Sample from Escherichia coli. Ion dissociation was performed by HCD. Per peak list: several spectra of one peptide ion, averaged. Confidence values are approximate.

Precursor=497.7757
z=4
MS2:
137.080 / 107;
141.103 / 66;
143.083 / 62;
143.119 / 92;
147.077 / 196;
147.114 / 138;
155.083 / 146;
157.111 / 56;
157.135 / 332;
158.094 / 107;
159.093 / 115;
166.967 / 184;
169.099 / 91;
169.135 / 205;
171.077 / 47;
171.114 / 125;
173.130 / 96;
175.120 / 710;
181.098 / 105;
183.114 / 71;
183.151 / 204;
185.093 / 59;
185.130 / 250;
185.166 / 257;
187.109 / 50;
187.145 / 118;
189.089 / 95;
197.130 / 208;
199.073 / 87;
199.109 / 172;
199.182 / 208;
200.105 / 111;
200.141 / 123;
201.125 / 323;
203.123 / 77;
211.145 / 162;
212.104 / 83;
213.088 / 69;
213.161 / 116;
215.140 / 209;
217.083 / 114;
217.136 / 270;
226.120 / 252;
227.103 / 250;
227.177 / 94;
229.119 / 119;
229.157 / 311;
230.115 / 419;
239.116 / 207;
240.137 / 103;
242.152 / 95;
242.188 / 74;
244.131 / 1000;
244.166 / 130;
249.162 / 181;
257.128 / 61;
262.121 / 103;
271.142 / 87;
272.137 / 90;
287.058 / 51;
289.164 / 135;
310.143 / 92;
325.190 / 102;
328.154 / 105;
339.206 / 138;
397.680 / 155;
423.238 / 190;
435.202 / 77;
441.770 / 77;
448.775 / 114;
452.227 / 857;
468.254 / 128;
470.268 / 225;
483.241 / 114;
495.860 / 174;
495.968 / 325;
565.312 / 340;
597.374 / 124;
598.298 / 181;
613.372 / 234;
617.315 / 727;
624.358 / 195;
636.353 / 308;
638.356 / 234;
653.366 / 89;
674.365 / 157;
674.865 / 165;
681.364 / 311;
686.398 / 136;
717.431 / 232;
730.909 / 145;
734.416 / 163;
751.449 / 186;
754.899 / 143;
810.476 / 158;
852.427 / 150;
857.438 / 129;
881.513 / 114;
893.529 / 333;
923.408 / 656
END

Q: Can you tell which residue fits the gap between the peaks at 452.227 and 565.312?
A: A gap of 113.085 fits leucine or isoleucine (L/I), residue mass 113.084.

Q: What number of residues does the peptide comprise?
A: Peptide length = 17 residues.

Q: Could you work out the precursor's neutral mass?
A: 1987.074 Da, found by subtracting 1.00728 from the m/z and multiplying the difference by 4.

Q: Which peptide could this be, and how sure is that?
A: IKQINLPTEVSEAIYNR (prob. 99%)

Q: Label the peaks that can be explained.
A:
- y1-H2O, 157.111
- y1-NH3, 158.094
- y1, 175.120
- b2, 242.188
- y2-NH3, 272.137
- y2, 289.164
- y3-NH3, 435.202
- y3, 452.227
- y4, 565.312
- b5, 597.374
- y5, 636.353
- y7, 852.427

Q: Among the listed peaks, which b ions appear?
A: b2 and b5.